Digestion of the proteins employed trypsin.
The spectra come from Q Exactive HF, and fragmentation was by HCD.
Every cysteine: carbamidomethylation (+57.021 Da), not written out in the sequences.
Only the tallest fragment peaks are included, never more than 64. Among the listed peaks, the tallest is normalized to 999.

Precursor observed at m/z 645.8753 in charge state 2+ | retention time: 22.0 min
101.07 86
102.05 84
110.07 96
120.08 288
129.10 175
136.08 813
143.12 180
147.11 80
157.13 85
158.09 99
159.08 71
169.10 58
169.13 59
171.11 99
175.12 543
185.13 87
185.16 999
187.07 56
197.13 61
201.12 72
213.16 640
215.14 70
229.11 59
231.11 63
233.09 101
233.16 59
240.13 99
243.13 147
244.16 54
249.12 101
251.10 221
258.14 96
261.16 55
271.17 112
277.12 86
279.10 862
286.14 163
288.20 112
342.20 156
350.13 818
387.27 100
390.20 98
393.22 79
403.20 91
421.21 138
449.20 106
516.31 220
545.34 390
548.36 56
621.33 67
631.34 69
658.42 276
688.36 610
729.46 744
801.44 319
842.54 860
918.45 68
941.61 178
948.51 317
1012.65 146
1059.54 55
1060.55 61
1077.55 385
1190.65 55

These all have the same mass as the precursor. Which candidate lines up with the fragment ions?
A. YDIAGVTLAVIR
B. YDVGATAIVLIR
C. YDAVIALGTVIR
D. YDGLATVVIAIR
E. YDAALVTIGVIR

The answer is C.

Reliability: high, 99%
Fragment assignments:
175.12 y1 +R
288.20 y2 +I
387.27 y3 +V
545.34 y5 +GT
658.42 y6 +L
729.46 y7 +A
842.54 y8 +I
941.61 y9 +V
1012.65 y10 +A
279.10 b2 +YD
350.13 b3 +A
449.20 b4 +V
158.09 y1-NH3
271.17 y2-NH3
251.10 a2
143.12 int. AV-CO
157.13 int. IA-CO
159.08 int. GT
171.11 int. AV
185.13 int. IA
185.16 int. VI-CO
187.07 int. DA
201.12 int. TV
213.16 int. VI
240.13 int. GTV-H2O
258.14 int. GTV
286.14 int. DAV
136.08 immonium Y